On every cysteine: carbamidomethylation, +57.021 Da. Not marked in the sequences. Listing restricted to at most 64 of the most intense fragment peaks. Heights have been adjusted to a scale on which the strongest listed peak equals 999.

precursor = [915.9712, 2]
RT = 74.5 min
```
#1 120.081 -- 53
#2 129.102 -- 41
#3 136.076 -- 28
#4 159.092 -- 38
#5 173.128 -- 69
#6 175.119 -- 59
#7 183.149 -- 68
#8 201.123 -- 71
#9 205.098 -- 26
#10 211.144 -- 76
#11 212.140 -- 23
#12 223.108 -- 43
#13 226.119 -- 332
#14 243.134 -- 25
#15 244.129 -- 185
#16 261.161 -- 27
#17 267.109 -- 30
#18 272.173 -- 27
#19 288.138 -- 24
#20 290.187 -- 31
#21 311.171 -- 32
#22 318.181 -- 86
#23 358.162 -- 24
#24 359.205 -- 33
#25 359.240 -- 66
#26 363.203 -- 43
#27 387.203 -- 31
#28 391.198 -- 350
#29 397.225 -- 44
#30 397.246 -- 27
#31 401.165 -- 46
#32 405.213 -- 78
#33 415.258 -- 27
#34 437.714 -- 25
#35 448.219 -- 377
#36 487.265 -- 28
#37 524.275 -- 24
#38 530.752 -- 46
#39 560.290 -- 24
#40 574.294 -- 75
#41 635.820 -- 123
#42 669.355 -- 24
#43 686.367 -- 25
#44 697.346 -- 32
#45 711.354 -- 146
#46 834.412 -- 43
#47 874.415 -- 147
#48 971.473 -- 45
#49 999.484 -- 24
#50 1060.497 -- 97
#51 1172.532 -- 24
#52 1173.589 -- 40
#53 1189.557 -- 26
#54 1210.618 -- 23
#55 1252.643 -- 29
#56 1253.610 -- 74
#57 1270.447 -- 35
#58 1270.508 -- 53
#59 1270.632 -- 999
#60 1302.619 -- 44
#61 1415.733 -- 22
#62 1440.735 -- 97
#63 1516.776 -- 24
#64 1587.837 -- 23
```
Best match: [Carbamyl]-SLFGIPLWYHSQSPR (confidence 0.99)
Chemical formula: C86H123N23O22
Share of listed intensity explained: 76%
From protein: SUN domain-containing protein 2 (SUN2, Q9UH99)
Location: 575-589
Precursor neutral mass: 1829.928 Da
Residues the ladder does not order: S1-L2
Fragment ions: 175.12 y1; 272.17 y2; 359.21 y3; 487.27 y4; 574.29 y5; 711.35 y6; 874.42 y7; 437.71 y7++; 1060.50 y8; 530.75 y8++; 1173.59 y9; 1270.63 y10; 635.82 y10++; 1440.74 y12; 244.13 b2; 391.20 b3; 448.22 b4; 1253.61 y10-NH3; 226.12 b2-H2O; 363.20 a3; 183.15 internal IP-CO; 205.10 internal FG; 211.14 internal IP; 261.16 internal LF; 318.18 internal LFG; 397.23 internal PLW; 560.29 internal PLWY; 697.35 internal PLWYH; 120.08 F immonium; 136.08 Y immonium; 159.09 W immonium

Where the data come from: Sample organism: Homo sapiens. Recorded for this sample: clinical group: histologically normal; time: adult; material: monocytes; extract: basic reversed-phase peptide fractionation; method: basic reversed-phase fractionation, LTQ Orbitrap Elite; fraction: 07. Peptide fragmentation: HCD.